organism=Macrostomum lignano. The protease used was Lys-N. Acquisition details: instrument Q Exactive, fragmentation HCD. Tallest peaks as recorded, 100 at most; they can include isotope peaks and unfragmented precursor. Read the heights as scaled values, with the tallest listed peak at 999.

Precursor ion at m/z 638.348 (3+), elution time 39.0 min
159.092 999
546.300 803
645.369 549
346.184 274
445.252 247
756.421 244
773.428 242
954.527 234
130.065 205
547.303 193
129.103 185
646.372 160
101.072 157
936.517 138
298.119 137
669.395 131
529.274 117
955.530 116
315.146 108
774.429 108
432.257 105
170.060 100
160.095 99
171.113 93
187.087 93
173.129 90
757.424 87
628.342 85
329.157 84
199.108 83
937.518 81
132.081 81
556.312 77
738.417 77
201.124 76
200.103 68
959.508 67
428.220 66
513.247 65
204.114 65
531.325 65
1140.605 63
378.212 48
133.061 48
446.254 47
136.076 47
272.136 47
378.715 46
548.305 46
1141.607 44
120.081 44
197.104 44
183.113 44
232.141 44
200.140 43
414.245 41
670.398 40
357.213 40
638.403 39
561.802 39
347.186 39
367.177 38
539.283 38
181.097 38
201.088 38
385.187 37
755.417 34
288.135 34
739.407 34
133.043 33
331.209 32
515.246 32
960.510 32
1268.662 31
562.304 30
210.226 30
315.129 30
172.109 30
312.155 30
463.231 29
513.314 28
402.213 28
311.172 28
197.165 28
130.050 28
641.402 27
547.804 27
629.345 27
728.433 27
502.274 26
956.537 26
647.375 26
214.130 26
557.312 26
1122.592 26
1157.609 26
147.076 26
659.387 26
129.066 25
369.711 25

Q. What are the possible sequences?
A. KLDAQLSPTWQVTVGRN
Probability correct: 99%

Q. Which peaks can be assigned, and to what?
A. y1 = 133.061 | y3 = 346.184 | y4 = 445.252 | y5 = 546.300 | y6 = 645.369 | y7 = 773.428 | y8 = 959.508 | y10 = 1157.609 | b3 = 357.213 | b5 = 556.312 | b6 = 669.395 | b7 = 756.421 | b9 = 954.527 | b10 = 1140.605 | b11 = 1268.662 | y2-NH3 = 272.136 | y3-NH3 = 329.157 | y5-NH3 = 529.274 | y6-NH3 = 628.342 | y7-H2O = 755.417 | y7-H2O 2+ = 378.212 | b5-NH3 = 539.283 | b7-H2O = 738.417 | b7-NH3 = 739.407 | b7-H2O 2+ = 369.711 | b9-H2O = 936.517 | b10-H2O = 1122.592 | b10-H2O 2+ = 561.802 | a6 = 641.402 | a7 = 728.433 | int. PT-CO = 171.113 | int. AQ-CO = 172.109 | int. LS-CO = 173.129 | int. PT-H2O = 181.097 | int. LS-H2O = 183.113 | int. PT = 199.108 | int. AQ = 200.103 | int. LS = 201.124 | int. GR = 214.130 | int. TW = 288.135 | int. DAQ = 315.129 | int. WQ = 315.146 | int. PTW-H2O = 367.177 | int. PTW = 385.187 | int. TVGR = 414.245 | int. PTWQ = 513.247 | immonium Q = 101.072 | immonium W = 159.092 | immonium W M+1 = 160.095 | y3 M+1 = 347.186 | y7-H2O 2+ M+1 = 378.715 | y4 M+1 = 446.254 | y5 M+1 = 547.303 | y5 M+2 = 548.305 | b5 M+1 = 557.312 | b10-H2O 2+ M+1 = 562.304 | y6-NH3 M+1 = 629.345 | y6 M+1 = 646.372 | y6 M+2 = 647.375 | b6 M+1 = 670.398 | b7 M+1 = 757.424 | y7 M+1 = 774.429 | b9-H2O M+1 = 937.518 | b9 M+1 = 955.530 | b9 M+2 = 956.537 | y8 M+1 = 960.510 | b10 M+1 = 1141.607

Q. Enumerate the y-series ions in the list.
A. y1, y3, y4, y5, y6, y7, y8 and y10.

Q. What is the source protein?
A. Dynein light chain (A0A1I8FXY0), residues 111 to 127; number of other genes with the same peptide: 3.

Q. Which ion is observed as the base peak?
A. At m/z 159.092 the ion is immonium W, which denotes the immonium ion of tryptophan.